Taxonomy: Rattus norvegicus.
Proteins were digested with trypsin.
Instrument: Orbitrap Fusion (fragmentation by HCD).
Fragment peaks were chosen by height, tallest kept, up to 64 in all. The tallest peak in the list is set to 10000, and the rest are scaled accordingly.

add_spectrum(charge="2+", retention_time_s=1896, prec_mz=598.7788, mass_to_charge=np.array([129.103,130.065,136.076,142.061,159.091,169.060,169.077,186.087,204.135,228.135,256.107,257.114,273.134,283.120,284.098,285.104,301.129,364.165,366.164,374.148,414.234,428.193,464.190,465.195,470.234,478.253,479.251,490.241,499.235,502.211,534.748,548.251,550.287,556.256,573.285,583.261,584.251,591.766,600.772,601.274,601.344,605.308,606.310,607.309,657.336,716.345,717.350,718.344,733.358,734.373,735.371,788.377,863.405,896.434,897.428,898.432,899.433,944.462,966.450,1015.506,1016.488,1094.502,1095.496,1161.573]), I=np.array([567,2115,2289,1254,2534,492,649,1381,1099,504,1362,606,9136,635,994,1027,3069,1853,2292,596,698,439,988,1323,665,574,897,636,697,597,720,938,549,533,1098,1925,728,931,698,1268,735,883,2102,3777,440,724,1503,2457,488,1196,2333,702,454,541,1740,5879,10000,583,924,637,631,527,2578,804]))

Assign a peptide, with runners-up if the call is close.
NWYQGAIC[Carbamidomethyl]GK, 0.99

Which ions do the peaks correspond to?
129.103 y1-H2O, 136.076 immonium Y, 159.091 immonium W, 204.135 y2, 273.134 a2, 283.120 b2-H2O, 284.098 b2-NH3, 301.129 b2, 364.165 y3, 464.190 b3, 605.308 y6, 716.345 y7-NH3, 733.358 y7, 896.434 y8